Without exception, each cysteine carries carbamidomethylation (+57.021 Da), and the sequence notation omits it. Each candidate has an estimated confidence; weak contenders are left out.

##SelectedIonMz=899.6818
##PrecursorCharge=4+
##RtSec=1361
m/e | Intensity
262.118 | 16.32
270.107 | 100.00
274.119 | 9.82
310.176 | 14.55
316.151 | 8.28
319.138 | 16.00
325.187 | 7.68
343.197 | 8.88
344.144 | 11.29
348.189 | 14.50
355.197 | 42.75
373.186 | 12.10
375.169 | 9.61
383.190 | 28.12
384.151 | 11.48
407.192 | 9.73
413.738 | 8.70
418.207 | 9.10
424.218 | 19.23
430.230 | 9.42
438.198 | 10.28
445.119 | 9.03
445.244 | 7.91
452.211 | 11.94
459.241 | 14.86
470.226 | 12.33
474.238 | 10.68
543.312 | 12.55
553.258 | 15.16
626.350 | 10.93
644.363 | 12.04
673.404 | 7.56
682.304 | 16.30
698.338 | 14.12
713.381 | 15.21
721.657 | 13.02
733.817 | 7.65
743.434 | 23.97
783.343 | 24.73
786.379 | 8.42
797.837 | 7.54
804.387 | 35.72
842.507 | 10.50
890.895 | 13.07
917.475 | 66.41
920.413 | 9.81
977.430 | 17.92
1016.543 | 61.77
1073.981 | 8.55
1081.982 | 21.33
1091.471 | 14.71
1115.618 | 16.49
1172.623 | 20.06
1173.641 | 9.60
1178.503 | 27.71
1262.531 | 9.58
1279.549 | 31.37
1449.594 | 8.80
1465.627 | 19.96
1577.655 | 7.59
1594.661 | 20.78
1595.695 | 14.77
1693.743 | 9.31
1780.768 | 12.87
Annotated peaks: 310.176: y2 | 424.218: y3 | 553.258: y4 | 682.304: y5 | 783.343: y6 | 920.413: y7 | 977.430: y8 | 1091.471: y9 | 1178.503: y10 | 1279.549: y11 | 1465.627: y12 | 1594.661: y13 | 797.837: y13++ | 1693.743: y14 | 1780.768: y15 | 890.895: y15++ | 1081.982: y19++ | 721.657: y19+++ | 343.197: b3 | 430.230: b4 | 543.312: b5 | 644.363: b6 | 804.387: b7 | 917.475: b8 | 459.241: b8++ | 1016.543: b9 | 1115.618: b10 | 1172.623: b11 | 407.192: y3-NH3 | 1262.531: y11-NH3 | 1577.655: y13-NH3 | 325.187: b3-H2O | 626.350: b6-H2O | 786.379: b7-H2O | 262.118: int. FN | 270.107: int. PGD | 274.119: int. CL | 316.151: int. DIS | 319.138: int. GFN | 373.186: int. CLV | 375.169: int. LTC | 383.190: int. PGDI | 384.151: int. NPGD | 418.207: int. VGFN | 470.226: int. PGDIS | 474.238: int. TCLV
Match: KDVSLTCLVVGFNPGDISVEWTSNGHTEENYK - 99%
Modified residues: only the fixed ones
Matched intensity: 78%
Backbone bonds with an ion: 24 of 31
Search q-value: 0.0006
Residues the ladder does not order: K1-V3, F12-N13, P14-I17, Y31-K32

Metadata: Peptides were produced with trypsin as the protease. Setup: Q Exactive, HCD.